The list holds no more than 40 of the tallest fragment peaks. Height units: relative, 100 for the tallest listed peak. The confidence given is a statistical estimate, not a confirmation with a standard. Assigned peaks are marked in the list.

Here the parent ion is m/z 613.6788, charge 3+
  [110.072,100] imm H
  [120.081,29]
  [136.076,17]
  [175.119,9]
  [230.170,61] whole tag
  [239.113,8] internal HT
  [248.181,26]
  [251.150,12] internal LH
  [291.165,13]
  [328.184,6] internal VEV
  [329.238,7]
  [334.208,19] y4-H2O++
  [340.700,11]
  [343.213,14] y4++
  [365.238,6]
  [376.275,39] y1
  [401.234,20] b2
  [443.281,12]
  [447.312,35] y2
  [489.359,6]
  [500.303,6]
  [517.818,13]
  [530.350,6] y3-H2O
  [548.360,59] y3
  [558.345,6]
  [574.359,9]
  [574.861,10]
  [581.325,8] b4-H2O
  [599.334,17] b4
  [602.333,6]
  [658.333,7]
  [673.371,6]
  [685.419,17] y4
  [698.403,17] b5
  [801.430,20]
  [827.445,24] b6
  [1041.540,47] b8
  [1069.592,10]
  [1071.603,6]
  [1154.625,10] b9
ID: [TMT6plex]-GNPTVEVDLHTAK[TMT6plex] (prob. 0.99)
Modifications: a TMT 6/10/11-plex tag on the N-terminus and a TMT 6/10/11-plex tag on K13
Calculated mass: 1838.0304 Da
Intensity explained: 69%
Backbone bonds with an ion: 9 of 12
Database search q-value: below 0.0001
Protein: Beta-enolase (ENO3, F7C959)
Location: 30-42
Observed mass: 1838.015 Da
Order not shown by the fragments: G1-N2, P3-T4, V7-D8

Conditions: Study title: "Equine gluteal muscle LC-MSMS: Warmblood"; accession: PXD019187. The biological material was derived from Equus caballus. Conditions of this sample: strain: Warmblood; material: gluteus medius muscle; mixed groups: myofibrillar myopathy and control horses in one TMT10 set; extract: RIPA buffer protein extract, tryptic peptides. Protease: trypsin. Instrument: Q Exactive HF.